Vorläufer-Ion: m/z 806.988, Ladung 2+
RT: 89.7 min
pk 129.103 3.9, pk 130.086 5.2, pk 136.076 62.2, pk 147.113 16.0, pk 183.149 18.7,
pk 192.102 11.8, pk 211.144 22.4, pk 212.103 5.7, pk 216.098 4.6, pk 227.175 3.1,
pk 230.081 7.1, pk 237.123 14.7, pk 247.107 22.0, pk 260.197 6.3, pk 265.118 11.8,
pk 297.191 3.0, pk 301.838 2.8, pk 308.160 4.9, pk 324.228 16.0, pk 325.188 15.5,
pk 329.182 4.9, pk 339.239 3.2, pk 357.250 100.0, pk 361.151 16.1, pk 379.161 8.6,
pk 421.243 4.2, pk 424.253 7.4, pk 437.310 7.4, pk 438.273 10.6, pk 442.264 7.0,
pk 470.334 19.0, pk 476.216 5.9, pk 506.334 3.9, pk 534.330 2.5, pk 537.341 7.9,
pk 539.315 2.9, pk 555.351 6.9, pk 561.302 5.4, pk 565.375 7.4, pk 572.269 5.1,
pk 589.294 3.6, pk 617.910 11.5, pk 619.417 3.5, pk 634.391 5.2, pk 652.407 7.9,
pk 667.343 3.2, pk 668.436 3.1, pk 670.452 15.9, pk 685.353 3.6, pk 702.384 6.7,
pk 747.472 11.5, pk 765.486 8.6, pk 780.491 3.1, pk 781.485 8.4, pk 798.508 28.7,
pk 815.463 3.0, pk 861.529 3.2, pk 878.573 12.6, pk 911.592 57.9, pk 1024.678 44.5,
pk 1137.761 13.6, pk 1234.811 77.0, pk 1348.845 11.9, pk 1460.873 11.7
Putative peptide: YTNPLLIQSIIPLK [very high]
Formula: C77H129N17O20
Theoretical neutral mass: 1611.9600 Da
Share of listed intensity explained: 85%
Cleavages seen: 11 of 13
Protein match: PHO88 protein (SMACR_08796, A0A8S8ZDN2)
Measured neutral mass: 1611.961 Da
Stretches of unproven order: Y1-T2, S9-I10
Assignments: {"y1 +K": 147.113, "y2 +L": 260.197, "y3 +P": 357.250, "y4 +I": 470.334, "y6 +SI": 670.452, "y7 +Q": 798.508, "y8 +I": 911.592, "y9 +L": 1024.678, "y10 +L": 1137.761, "y11 +P": 1234.811, "y11 2+": 617.910, "y12 +N": 1348.845, "b2 +YT": 265.118, "b3 +N": 379.161, "b4 +P": 476.216, "b5 +L": 589.294, "b6 +L": 702.384, "b7 +I": 815.463, "y1-H2O": 129.103, "y1-NH3": 130.086, "y3-H2O": 339.239, "y7-H2O": 780.491, "y7-NH3": 781.485, "b2-H2O": 247.107, "b3-H2O": 361.151, "b5-NH3": 572.269, "b6-NH3": 685.353, "a2": 237.123, "a5": 561.302, "int. PL-CO": 183.149, "int. PL": 211.144, "int. NP": 212.103, "int. TN": 216.098, "int. LL": 227.175, "int. PLL": 324.228, "int. NPL": 325.188, "int. IQS": 329.182, "int. PLLI": 437.310, "int. NPLL": 438.273, "int. LIQS": 442.264, "int. PLLIQ": 565.375, "int. PLLIQS": 652.407, "imm. Y": 136.076}

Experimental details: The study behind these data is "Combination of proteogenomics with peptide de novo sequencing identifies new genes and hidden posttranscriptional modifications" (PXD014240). The sample under study is from Sordaria macrospora. Proteolysis was carried out with trypsin.